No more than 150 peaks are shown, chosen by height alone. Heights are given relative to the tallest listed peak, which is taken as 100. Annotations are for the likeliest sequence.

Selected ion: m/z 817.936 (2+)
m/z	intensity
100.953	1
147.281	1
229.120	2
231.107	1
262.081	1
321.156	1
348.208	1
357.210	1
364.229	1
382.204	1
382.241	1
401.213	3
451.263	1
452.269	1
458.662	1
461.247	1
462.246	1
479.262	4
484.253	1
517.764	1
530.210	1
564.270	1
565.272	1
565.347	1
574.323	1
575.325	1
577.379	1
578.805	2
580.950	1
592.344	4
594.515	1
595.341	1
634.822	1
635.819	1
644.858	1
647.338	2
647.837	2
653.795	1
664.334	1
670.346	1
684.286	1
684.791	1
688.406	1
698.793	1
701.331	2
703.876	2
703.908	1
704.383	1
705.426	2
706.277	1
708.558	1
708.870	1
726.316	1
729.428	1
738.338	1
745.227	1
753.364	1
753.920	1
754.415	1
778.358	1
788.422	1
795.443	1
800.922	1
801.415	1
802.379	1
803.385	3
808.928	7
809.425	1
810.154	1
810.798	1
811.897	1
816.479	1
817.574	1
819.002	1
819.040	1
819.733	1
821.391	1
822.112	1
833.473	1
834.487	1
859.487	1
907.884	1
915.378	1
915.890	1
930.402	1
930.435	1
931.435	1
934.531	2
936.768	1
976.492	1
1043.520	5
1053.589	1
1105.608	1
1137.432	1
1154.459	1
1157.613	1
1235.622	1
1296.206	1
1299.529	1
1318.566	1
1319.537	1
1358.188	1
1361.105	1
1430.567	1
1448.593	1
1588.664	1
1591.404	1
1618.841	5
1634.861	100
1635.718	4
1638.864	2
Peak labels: 229.12 b(2), 401.21 y(3), 451.26 a(4), 461.25 b(4)-H2O, 462.25 b(4)-H2O 13C, 479.26 b(4), 564.27 y(4), 565.27 y(4) 13C, 574.32 b(5)-H2O, 578.81 y(9)^2, 592.34 b(5), 647.34 y(10)^2, 647.84 y(10)^2 13C, 701.33 y(5), 703.88 y(11)^2, 704.38 y(11)^2 13C, 705.43 b(6), 802.38 y(6), 808.93 p-H2O^2, 809.43 p-H2O^2 13C, 833.47 b(7), 930.44 y(7), 934.53 b(8), 1043.52 y(8), 1053.59 b(9)-H2O, 1634.86 p
What it could be:
1) EVLHILQTHYPER (firm)
PTMs: none; Chemical formula: C74H115N21O21; Bond coverage: 9 of 12; Source protein: Phosphatidylinositol transfer protein PDR16 (PDR16, P53860); Neutral mass: 1633.857 Da

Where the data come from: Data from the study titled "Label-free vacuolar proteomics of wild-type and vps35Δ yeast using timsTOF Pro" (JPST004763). Organism of origin: Saccharomyces cerevisiae. Conditions of this sample: strain: BY4741; material: isolated vacuoles; genotype: vps35 deletion; time: stationary phase. Proteolysis was carried out with trypsin. Source instrument: timsTOF Pro.